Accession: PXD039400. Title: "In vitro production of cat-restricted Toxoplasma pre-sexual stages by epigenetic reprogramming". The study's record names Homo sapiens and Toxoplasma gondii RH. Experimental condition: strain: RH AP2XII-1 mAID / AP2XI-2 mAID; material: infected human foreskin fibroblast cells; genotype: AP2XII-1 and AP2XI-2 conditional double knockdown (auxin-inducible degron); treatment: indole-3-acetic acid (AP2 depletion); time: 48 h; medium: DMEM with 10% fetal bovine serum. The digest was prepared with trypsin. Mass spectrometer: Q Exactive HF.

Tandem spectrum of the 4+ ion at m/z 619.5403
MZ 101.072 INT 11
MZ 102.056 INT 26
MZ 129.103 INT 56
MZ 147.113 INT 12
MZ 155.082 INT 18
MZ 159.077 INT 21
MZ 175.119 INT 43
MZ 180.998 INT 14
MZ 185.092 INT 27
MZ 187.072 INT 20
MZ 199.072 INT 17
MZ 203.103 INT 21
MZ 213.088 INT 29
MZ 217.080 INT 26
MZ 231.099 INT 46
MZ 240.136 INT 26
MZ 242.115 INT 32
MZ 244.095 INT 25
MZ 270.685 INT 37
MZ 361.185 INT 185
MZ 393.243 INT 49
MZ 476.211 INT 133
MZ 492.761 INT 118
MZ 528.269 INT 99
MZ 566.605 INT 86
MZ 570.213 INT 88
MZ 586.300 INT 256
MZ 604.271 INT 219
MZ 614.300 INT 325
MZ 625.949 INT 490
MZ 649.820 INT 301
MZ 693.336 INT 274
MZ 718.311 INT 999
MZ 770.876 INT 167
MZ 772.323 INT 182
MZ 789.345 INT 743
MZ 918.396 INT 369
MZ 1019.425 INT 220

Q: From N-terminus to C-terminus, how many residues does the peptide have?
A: Length: 24 residues.

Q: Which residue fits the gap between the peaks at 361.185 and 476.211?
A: The gap amounts to 115.026; the matching residue is aspartate (D) at residue mass 115.027.

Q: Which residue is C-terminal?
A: It is arginine (R).

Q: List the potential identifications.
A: KRPSVTEADADGASATEANQDGER (firm)

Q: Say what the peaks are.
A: 101.072: immonium Q, 102.056: immonium E, 159.077: internal AS, 175.119: y1, 185.092: internal PS, 187.072: internal AD, 203.103: internal TE-CO, 213.088: internal TE-H2O, 231.099: internal TE, 244.095: internal QD, 361.185: y3, 476.211: y4, 492.761: b9^2+, 528.269: b10^2+, 604.271: y5, 614.300: b12^2+, 649.820: b13^2+, 693.336: b14^2+, 718.311: y6, 770.876: b16-NH3^2+, 772.323: y7-NH3, 789.345: y7, 918.396: y8, 1019.425: y9

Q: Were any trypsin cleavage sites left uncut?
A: Missed sites: 1, after K1.

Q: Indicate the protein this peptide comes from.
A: Putative transmembrane protein (BN1205_064000, B9PLW6, Toxoplasma gondii), residues 375 to 398.

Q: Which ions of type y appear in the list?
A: y1, y3, y4, y5, y6, y7, y8 and y9.